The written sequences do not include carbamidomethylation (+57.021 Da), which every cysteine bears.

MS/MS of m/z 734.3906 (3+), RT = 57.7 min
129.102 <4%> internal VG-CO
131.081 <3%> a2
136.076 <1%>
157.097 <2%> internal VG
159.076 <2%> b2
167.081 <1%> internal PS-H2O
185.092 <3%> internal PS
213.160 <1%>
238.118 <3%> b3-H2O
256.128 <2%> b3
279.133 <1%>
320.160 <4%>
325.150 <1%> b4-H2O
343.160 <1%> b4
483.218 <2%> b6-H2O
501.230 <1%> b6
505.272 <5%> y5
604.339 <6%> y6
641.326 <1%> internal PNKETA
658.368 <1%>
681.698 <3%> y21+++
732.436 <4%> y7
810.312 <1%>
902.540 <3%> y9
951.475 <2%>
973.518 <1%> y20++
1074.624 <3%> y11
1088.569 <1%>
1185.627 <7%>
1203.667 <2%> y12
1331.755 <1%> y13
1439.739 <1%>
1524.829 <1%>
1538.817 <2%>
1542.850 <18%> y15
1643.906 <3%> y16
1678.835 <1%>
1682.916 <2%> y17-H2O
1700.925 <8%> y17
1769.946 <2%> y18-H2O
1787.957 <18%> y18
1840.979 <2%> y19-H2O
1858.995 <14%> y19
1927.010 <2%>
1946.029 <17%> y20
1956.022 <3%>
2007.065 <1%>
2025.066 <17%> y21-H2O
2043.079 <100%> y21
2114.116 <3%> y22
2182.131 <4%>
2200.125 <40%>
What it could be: {"SAPSASGTPNKETAGLKVGVSSR": 0.99}
Mods: none | Formula: C91H157N29O34 | Explained intensity: 78% | Bonds covered: 15 of 22 | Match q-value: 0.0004 | Protein match: Caldesmon 1 (Cald1, E9QA15) | Protein positions: 698-720 | Taxon: Mus musculus

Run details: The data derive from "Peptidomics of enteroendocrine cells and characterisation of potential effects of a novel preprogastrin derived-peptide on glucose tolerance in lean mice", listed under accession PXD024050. Taxonomy: Mus musculus. Enzyme field: none; sample not digested. Note that the instrument was Q Exactive.